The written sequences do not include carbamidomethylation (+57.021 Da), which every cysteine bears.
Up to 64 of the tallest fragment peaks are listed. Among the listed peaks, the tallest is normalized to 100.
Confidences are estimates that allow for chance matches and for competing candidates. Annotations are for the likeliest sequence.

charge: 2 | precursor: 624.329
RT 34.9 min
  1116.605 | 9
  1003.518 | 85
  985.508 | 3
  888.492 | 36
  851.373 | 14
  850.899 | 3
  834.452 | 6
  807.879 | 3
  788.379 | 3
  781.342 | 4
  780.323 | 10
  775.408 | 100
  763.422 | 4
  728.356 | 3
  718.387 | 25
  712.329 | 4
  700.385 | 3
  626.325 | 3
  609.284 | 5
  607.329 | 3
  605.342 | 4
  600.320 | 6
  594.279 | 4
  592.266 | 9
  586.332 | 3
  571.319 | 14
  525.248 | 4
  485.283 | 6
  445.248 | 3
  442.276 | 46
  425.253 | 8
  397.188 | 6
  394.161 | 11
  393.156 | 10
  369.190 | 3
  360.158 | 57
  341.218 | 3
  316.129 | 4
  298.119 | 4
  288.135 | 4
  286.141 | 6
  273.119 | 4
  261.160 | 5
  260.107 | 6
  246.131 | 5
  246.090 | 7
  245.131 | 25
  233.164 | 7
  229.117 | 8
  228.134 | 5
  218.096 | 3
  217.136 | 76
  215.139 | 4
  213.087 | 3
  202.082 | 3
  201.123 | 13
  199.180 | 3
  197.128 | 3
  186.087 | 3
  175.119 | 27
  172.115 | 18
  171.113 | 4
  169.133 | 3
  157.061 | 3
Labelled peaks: 171.113: LG internal, 175.119: y1, 201.123: LD-CO internal, 217.136: a2, 229.117: LD internal, 245.131: b2, 286.141: DLG internal, 360.158: b3, 425.253: y4-NH3, 442.276: y4, 571.319: y5, 718.387: y6, 775.408: y7, 888.492: y8, 985.508: y9-H2O, 1003.518: y9, 1116.605: y10
Leading candidate: MLDLGFEPAVR
Confidence in the match: very high, 99%
Modifications: none | Explained intensity: 69% | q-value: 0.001 | Observed mass: 1246.643 Da | Residues the ladder does not order: P8-V10

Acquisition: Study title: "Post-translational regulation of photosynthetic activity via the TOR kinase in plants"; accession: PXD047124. Source organism: Nicotiana benthamiana. Experimental condition: material: leaf; treatment: AZD-8055 (TOR inhibitor); dose: 10 µM. The protease here was trypsin. Instrument: Q Exactive; fragmentation: HCD.